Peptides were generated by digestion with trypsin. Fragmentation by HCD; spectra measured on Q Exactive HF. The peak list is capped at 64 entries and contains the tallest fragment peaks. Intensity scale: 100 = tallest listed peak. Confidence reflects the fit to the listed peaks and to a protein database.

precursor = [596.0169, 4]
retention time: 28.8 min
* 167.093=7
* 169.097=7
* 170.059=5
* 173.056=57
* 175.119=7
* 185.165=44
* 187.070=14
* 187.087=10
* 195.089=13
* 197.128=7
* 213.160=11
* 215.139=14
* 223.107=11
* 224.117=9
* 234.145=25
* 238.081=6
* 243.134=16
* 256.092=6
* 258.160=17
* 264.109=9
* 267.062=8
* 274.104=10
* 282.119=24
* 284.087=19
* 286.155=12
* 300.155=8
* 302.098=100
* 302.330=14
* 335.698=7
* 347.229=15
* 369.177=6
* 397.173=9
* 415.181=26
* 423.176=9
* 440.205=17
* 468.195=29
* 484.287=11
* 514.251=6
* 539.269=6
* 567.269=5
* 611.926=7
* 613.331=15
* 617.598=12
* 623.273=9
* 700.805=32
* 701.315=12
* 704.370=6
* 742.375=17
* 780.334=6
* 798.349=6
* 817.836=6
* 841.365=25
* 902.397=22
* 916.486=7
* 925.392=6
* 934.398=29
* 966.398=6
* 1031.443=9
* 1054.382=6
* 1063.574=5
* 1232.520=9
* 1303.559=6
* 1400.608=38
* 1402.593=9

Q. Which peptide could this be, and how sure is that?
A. DGELVWSGHPASNEC[Carbamidomethyl]EEHLSK
ID confidence: 0.99

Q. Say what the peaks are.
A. 302.098 [b3], 173.056 [b2], 185.165 [internal-LV-CO], 1400.608 [y12], 700.805 [y12(2+)], 468.195 [internal-WSGH], 934.398 [y16(2+)], 415.181 [b4], 841.365 [y15(2+)], 234.145 [y2], 282.119 [internal-SGH], 902.397 [y7], 284.087 [b3-H2O], 258.160 [internal-VW-CO], 742.375 [y6], 243.134 [internal-EL], 613.331 [y5], 347.229 [y3], 187.070 [internal-GE], 215.139 [internal-EL-CO], 195.089 [internal-GH], 286.155 [internal-VW], 484.287 [y4], 213.160 [internal-LV], 274.104 [a3], 264.109 [internal-SGH-H2O], 1031.443 [y8], 397.173 [b4-H2O], 623.273 [y16(3+)], 1232.520 [y10], 300.155 [internal-GEL], 167.093 [internal-GH-CO], 169.097 [internal-PA], 1303.559 [y11], 925.392 [y16-H2O(2+)], 514.251 [b5]

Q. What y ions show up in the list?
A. y2, y3, y4, y5, y6, y7, y8, y10, y11, y12, y15 and y16.

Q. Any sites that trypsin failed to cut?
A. Zero missed sites.